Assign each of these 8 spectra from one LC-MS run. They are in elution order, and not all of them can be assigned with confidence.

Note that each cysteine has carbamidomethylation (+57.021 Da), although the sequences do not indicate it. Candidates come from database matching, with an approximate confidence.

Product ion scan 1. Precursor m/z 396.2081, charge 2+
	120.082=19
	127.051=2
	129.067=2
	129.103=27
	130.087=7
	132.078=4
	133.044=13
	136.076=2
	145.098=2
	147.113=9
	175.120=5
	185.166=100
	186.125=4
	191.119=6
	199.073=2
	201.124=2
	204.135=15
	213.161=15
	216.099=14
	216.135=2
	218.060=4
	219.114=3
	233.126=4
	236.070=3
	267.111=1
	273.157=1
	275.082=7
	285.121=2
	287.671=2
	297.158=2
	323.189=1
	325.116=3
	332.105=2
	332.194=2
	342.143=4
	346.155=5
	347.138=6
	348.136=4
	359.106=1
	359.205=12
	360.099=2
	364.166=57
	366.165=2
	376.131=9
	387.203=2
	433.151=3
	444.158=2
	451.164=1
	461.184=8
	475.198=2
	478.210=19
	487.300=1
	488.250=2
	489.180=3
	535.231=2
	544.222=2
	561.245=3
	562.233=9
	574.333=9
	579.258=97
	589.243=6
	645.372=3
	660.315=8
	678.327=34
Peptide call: IVTNCGK - 0.98
Modifications: only the fixed ones
Elemental formula: C32H58N10O11S
Monoisotopic mass: 790.4007 Da
Mass error: +1.2 ppm
Order not fixed by the main ion series: none
Explained peaks: 147.113 is y1 | 204.135 is y2 | 364.166 is y3 | 478.210 is y4 | 579.258 is y5 | 678.327 is y6 | 213.161 is b2 | 129.103 is y1-H2O | 130.087 is y1-NH3 | 186.125 is y2-H2O | 346.155 is y3-H2O | 347.138 is y3-NH3 | 461.184 is y4-NH3 | 561.245 is y5-H2O | 562.233 is y5-NH3 | 660.315 is y6-H2O | 185.166 is a2 | 387.203 is precursor-H2O++ | 201.124 is int. VT | 216.099 is int. TN | 218.060 is int. CG | 275.082 is int. NC | 332.105 is int. NCG | 376.131 is int. TNC | 433.151 is int. TNCG | 475.198 is int. VTNC | 133.044 is Imm-C(cam)

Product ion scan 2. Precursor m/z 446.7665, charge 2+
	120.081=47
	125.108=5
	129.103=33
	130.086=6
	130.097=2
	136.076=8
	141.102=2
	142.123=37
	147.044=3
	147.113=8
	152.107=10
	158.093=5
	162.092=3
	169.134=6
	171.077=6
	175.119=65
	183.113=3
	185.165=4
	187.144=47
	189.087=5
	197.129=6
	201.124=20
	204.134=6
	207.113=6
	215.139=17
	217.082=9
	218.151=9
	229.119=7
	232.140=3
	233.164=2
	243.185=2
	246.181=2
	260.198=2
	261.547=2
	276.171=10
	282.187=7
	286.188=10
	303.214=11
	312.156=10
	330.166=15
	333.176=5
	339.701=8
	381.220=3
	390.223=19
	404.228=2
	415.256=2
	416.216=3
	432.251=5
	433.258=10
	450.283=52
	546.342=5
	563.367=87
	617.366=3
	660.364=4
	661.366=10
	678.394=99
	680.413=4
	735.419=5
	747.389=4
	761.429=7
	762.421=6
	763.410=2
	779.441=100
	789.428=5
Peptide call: ITDIFKR - 0.90
Modifications: none
Elemental formula: C41H69N11O11
Monoisotopic mass: 891.5178 Da
Mass error: +0.7 ppm
Order not fixed by the main ion series: none
Explained peaks: 175.119 is y1 | 303.214 is y2 | 450.283 is y3 | 563.367 is y4 | 282.187 is y4++ | 678.394 is y5 | 339.701 is y5++ | 779.441 is y6 | 390.223 is y6++ | 215.139 is b2 | 330.166 is b3 | 158.093 is y1-NH3 | 286.188 is y2-NH3 | 433.258 is y3-NH3 | 546.342 is y4-NH3 | 661.366 is y5-NH3 | 761.429 is y6-H2O | 762.421 is y6-NH3 | 381.220 is y6-H2O++ | 197.129 is b2-H2O | 312.156 is b3-H2O | 187.144 is a2 | 189.087 is int. TD-CO | 201.124 is int. DI-CO | 217.082 is int. TD | 229.119 is int. DI | 276.171 is int. FK | 120.081 is Imm-F

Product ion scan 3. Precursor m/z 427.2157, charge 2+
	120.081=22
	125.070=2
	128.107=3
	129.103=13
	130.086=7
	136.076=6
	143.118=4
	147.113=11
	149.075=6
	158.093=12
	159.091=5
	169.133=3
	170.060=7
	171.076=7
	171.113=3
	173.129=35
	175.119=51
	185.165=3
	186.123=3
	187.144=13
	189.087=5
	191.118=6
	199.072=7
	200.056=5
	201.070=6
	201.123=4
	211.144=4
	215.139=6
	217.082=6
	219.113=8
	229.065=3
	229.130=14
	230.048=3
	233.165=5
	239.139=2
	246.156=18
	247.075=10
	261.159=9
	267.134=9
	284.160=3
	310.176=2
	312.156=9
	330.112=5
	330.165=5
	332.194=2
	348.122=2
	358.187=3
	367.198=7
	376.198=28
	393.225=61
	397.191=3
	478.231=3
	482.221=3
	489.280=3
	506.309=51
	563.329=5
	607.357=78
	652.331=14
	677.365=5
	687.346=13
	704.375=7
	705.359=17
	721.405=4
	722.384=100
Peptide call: MDTFAIR - 0.50
Explained peaks: 175.119 is y1 | 506.309 is y4 | 607.357 is y5 | 722.384 is y6 | 247.075 is b2 | 348.122 is b3 | 158.093 is y1-NH3 | 489.280 is y4-NH3 | 704.375 is y6-H2O | 705.359 is y6-NH3 | 229.065 is b2-H2O | 330.112 is b3-H2O | 189.087 is int. DT-CO | 191.118 is int. FA-CO | 199.072 is int. DT-H2O | 217.082 is int. DT | 219.113 is int. FA | 332.194 is int. FAI | 120.081 is Imm-F

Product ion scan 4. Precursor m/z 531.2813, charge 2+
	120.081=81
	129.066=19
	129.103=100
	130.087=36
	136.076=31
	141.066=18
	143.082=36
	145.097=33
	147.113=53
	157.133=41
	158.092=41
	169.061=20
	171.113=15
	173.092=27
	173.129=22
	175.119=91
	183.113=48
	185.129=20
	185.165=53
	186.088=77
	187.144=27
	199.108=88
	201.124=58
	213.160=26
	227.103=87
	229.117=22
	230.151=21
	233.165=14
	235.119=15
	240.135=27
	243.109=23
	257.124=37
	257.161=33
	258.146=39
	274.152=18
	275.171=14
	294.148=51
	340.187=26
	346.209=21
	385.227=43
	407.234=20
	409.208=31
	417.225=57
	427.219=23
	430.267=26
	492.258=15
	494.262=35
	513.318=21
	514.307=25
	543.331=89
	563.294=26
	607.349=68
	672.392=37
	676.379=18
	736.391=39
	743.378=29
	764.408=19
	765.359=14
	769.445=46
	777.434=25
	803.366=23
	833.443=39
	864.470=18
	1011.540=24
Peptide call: LDPELSIM[Oxidation]K - 0.99
Modifications: oxidation on M8
Elemental formula: C46H80N10O16S
Monoisotopic mass: 1060.5474 Da
Mass error: +0.6 ppm
Order not fixed by the main ion series: L1-D2
Explained peaks: 147.113 is y1 | 294.148 is y2 | 407.234 is y3 | 494.262 is y4 | 607.349 is y5 | 736.391 is y6 | 833.443 is y7 | 417.225 is y7++ | 229.117 is b2 | 129.103 is y1-H2O | 130.087 is y1-NH3 | 230.151 is y2-CH4SO | 430.267 is y4-CH4SO | 672.392 is y6-CH4SO | 769.445 is y7-CH4SO | 385.227 is y7-CH4SO++ | 201.124 is a2 | 340.187 is int. PEL | 427.219 is int. PELS

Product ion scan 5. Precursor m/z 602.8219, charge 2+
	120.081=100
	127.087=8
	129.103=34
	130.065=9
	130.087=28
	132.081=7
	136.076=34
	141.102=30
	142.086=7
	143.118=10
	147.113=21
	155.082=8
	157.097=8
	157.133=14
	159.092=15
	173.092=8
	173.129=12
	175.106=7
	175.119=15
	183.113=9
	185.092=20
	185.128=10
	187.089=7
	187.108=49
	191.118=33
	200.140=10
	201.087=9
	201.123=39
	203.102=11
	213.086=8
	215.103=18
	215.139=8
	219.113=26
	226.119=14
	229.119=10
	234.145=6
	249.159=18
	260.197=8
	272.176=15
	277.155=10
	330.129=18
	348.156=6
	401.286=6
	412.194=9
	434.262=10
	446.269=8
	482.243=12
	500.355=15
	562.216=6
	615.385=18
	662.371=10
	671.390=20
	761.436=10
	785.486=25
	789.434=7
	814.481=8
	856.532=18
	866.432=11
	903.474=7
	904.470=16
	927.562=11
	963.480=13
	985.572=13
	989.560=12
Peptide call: TTVTMPQWLK - 0.90
Modifications: none
Elemental formula: C55H89N13O15S
Monoisotopic mass: 1203.6322 Da
Mass error: -2.4 ppm
Order not fixed by the main ion series: T4-M5, P6-W8
Explained peaks: 147.113 is y1 | 260.197 is y2 | 671.390 is y5 | 903.474 is y7 | 203.102 is b2 | 129.103 is y1-H2O | 130.087 is y1-NH3 | 185.092 is b2-H2O | 175.106 is a2 | 159.092 is Imm-W

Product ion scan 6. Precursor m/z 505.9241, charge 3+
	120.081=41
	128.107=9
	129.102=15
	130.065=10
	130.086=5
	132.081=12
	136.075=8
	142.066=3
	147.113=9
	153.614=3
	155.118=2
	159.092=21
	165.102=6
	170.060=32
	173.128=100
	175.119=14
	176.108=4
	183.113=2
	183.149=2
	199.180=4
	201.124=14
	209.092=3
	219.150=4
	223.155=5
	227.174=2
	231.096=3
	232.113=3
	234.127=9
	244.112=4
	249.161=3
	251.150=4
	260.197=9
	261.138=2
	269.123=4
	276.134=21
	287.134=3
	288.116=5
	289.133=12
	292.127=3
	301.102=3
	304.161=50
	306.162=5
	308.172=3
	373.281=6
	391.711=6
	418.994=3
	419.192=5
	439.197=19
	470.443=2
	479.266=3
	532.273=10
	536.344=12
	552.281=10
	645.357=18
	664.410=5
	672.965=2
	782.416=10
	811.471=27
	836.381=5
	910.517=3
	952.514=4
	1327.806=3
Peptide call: WFTEGLHIIDER - 0.98
Modifications: none
Elemental formula: C70H102N18O20
Monoisotopic mass: 1514.7518 Da
Mass error: -0.9 ppm
Order not fixed by the main ion series: W1-E4, G5-L6
Explained peaks: 175.119 is y1 | 304.161 is y2 | 419.192 is y3 | 532.273 is y4 | 645.357 is y5 | 782.416 is y6 | 391.711 is y6++ | 952.514 is y8 | 287.134 is y2-NH3 | 306.162 is a2 | 288.116 is int. TEG | 308.172 is int. GLH | 120.081 is Imm-F | 159.092 is Imm-W

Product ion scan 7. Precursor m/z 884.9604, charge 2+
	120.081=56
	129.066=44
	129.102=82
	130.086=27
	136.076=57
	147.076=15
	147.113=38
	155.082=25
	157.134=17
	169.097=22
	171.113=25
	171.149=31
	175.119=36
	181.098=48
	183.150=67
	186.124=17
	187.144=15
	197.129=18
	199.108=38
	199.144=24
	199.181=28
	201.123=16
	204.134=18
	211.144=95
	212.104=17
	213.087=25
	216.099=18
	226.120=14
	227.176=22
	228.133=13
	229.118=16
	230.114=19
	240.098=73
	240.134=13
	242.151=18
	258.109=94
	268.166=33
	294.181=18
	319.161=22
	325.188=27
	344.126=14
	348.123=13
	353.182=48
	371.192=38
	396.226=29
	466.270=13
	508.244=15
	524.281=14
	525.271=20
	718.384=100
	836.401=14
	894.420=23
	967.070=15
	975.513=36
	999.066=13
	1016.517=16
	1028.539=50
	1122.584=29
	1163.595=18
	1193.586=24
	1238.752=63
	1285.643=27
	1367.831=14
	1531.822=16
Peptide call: EQIIYFGTVPLMTEK - 0.98
Modifications: none
Elemental formula: C82H129N17O24S
Monoisotopic mass: 1767.9117 Da
Mass error: -3.1 ppm
Order not fixed by the main ion series: E1-Q2, G7-V9, P10-L11, M12-E14
Explained peaks: 147.113 is y1 | 508.244 is y4 | 718.384 is y6 | 975.513 is y9 | 1122.584 is y10 | 1285.643 is y11 | 258.109 is b2 | 371.192 is b3 | 129.102 is y1-H2O | 130.086 is y1-NH3 | 240.098 is b2-H2O | 353.182 is b3-H2O | 466.270 is b4-H2O | 230.114 is a2 | 120.081 is Imm-F | 136.076 is Imm-Y

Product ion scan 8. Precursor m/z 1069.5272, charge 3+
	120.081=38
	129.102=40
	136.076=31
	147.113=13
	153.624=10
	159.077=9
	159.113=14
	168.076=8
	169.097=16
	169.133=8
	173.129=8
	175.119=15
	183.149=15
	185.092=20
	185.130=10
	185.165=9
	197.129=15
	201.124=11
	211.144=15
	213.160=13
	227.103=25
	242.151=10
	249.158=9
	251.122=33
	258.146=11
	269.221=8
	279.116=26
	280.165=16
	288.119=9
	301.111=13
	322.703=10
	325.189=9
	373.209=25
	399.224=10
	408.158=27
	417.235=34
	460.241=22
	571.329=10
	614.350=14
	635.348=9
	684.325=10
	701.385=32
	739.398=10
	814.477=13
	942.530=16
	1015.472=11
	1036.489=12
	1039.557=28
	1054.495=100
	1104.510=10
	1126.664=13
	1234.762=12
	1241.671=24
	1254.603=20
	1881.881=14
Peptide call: unidentified

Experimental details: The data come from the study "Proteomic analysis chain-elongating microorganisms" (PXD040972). Conditions of this sample: organism: Clostridium kluyveri-dominated enrichment culture; material: cell pellet; medium: mineral medium. The proteins underwent trypsin digestion. Fragmentation by HCD; spectra measured on Q Exactive.